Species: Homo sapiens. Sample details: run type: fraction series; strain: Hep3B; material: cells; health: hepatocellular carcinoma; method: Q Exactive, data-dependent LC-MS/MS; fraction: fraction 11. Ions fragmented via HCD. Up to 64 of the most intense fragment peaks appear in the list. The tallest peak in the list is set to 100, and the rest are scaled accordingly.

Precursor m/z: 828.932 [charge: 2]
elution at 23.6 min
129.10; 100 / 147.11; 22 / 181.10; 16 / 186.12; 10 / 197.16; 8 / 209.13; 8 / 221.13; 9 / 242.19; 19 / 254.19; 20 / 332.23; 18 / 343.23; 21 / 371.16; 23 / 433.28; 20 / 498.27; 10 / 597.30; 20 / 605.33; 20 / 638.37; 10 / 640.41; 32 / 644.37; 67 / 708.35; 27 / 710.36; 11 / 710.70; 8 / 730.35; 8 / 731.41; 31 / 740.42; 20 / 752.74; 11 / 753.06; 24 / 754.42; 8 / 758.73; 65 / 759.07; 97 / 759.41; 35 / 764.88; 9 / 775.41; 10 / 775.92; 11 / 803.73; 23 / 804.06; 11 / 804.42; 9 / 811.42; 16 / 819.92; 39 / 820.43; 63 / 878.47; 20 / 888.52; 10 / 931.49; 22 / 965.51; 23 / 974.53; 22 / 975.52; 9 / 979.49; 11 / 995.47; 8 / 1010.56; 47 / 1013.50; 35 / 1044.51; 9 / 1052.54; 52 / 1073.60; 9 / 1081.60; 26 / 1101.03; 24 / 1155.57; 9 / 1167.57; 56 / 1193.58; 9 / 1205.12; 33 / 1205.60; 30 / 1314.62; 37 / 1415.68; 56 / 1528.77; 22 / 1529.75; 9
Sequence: KLTFDSSFSPNTGKK
Confidence: 0.99
Modified residues: none; Protein's organism: Homo sapiens; Order not fixed by the main ion series: P10-N11, G13-K14
Peak annotations: y1 = 147.11, y3 = 332.23, y4 = 433.28, y6 = 644.37, y7 = 731.41, y8 = 878.47, y9 = 965.51, y10 = 1052.54, y11 = 1167.57, y12 = 1314.62, y13 = 1415.68, y13++ = 708.35, y14 = 1528.77, y14++ = 764.88, b2 = 242.19, b3 = 343.23, b5 = 605.33, b9 = 1013.50, y1-H2O = 129.10, b9-H2O = 995.47, p-H2O++ = 819.92, p-NH3++ = 820.43, internal GK = 186.12, internal PNTGK = 498.27